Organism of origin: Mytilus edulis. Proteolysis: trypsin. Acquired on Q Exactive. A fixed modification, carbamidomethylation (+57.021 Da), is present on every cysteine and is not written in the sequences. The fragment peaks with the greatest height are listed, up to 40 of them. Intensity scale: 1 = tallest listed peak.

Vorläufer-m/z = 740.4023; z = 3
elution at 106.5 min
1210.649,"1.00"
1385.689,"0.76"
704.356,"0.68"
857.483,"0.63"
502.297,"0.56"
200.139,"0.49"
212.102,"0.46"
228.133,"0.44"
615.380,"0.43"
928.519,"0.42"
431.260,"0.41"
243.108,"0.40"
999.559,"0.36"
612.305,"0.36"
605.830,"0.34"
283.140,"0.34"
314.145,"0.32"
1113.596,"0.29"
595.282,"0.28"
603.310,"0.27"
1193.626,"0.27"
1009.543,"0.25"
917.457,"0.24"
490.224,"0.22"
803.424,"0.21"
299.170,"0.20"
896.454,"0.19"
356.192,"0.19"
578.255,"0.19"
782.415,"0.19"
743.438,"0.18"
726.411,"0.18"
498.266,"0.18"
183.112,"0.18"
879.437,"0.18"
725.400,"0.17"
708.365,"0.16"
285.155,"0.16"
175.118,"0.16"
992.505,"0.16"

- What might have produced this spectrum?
  1) NLANQAIGNLPNAANQLAGNIK, 0.99

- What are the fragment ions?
  431.260 y4
502.297 y5
615.380 y6
743.438 y7
857.483 y8
928.519 y9
999.559 y10
1113.596 y11
1210.649 y12
605.830 y12++
228.133 b2
299.170 b3
612.305 b6
782.415 b8
896.454 b9
1009.543 b10
726.411 y7-NH3
1193.626 y12-NH3
595.282 b6-NH3
708.365 b7-NH3
879.437 b9-NH3
992.505 b10-NH3
200.139 a2
212.102 PN internal
243.108 NQ internal
283.140 PNA internal
285.155 IGN internal
314.145 ANQ internal
356.192 NQL internal

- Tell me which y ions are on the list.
  y4, y5, y6, y7, y8, y9, y10, y11 and y12.

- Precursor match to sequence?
  Calculation gives m/z 740.4012, hence an error of +1.5 ppm.

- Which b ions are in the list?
  b2, b3, b6, b8, b9 and b10.